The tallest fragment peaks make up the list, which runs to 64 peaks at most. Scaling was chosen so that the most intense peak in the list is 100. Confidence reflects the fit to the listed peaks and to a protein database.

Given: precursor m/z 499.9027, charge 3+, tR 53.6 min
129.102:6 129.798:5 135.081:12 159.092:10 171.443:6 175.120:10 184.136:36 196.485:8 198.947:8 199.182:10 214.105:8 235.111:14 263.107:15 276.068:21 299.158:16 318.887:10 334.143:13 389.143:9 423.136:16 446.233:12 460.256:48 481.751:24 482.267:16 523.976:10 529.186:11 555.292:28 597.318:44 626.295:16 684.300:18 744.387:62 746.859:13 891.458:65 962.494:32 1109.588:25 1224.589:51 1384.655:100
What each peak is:
ion	m/z
y(1)	175.12
y(4)	460.26
y(5)	597.32
y(5)^2	299.16
y(6)	744.39
y(7)	891.46
y(7)^2	446.23
y(8)	962.49
y(8)^2	481.75
y(9)^2	555.29
y(10)	1224.59
y(11)-NH3^2	684.30
internal DF-CO	235.11
internal DF	263.11
internal C[Carbamidomethyl]D	276.07
internal DFA	334.14
internal C[Carbamidomethyl]DF	423.14
Candidate sequences:
#1 IC[Carbamidomethyl]DFAFFHGVER - 99%
PTMs: carbamidomethylation on C2; Elemental formula: C69H96N18O18S; Backbone bonds with an ion: 8 of 11; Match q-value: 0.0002; From protein: LD24679p (Ar5, Q9VHX4); Position in protein: 306-317; Measured neutral mass: 1496.686 Da; Residues the ladder does not order: I1-C2, G9-E11

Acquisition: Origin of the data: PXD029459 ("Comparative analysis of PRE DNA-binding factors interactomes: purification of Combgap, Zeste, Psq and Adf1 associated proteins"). The biological material was derived from Drosophila melanogaster. The sample: strain: S2 cells; material: nuclear extract; extract: immunoprecipitation eluate. Digested with trypsin. Spectra were acquired on Orbitrap Fusion Lumos.